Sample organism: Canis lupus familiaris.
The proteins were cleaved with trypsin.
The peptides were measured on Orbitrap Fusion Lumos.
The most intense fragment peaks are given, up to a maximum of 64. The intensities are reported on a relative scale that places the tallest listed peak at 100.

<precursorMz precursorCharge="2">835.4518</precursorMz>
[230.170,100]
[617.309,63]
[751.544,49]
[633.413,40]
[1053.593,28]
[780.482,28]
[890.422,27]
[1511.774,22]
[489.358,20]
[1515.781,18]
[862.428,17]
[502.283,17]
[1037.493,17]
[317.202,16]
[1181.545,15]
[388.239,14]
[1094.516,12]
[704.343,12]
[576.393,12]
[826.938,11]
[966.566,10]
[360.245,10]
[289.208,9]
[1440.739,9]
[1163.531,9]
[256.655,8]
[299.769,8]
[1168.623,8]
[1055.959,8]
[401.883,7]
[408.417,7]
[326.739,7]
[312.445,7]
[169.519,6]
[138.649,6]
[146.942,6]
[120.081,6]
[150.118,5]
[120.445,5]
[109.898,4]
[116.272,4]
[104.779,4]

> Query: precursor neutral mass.
Result 1668.889 Da; calc: (m/z − 1.00728) × 2.

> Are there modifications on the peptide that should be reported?
Yes, list a TMT 6/10/11-plex tag on the N-terminus and a TMT 6/10/11-plex tag on K11.

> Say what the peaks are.
489.358	y2
576.393	y3
633.413	y4
780.482	y5
966.566	y6
1053.593	y7
1168.623	y8
317.202	b1
388.239	b2
502.283	b3
617.309	b4
704.343	b5
890.422	b6
1037.493	b7
1094.516	b8
1181.545	b9
1163.531	b9-H2O
289.208	a1
360.245	a2
862.428	a6
826.938	parent-NH3 2+
120.081	immonium F
230.170	tag ion

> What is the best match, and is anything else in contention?
- [+229.1629]-SANDSWFGSLK[+229.1629] (99%)